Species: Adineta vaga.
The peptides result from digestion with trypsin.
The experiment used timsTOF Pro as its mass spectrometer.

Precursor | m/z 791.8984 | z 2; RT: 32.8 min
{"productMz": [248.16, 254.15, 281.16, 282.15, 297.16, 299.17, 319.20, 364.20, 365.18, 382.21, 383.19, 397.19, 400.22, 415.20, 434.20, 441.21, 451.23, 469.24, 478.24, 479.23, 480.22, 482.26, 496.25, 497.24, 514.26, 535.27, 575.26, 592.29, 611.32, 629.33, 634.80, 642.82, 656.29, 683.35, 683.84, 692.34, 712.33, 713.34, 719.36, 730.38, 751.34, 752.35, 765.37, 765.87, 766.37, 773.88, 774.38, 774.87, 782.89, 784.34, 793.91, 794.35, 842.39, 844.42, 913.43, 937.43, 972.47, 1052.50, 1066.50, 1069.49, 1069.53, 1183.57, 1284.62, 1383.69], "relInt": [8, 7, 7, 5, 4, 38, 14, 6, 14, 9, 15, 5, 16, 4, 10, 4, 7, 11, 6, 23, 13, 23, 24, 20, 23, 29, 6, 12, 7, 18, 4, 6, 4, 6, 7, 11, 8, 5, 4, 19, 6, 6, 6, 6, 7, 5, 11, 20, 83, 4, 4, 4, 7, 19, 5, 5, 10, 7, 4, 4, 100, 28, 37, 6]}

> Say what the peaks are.
248.16: y2+; 281.16: b3-H2O+; 282.15: b3-NH3+; 299.17: b3+; 319.20: y3+; 382.21: b4-H2O+; 383.19: b4-NH3+; 400.22: b4+; 441.21: internal TNPQ; 482.26: y4+; 496.25: b5-H2O+; 497.24: b5-NH3+; 514.26: b5+; 535.27: y9++; 592.29: y10++; 611.32: b6+; 629.33: y5+; 642.82: y11++; 683.35: y12-H2O++; 683.84: y12-NH3++; 692.34: y12++; 713.34: y6-NH3+; 719.36: y13-NH3++; 730.38: y6+; 751.34: internal PQNTFY; 782.89: precursor-H2O++; 844.42: y7+; 937.43: b9-NH3+; 972.47: y8+; 1052.50: y9-NH3+; 1069.53: y9+; 1183.57: y10+; 1284.62: y11+; 1383.69: y12+

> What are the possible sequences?
QAVTNPQNTFYATK
Confidence in the match: very high, 99%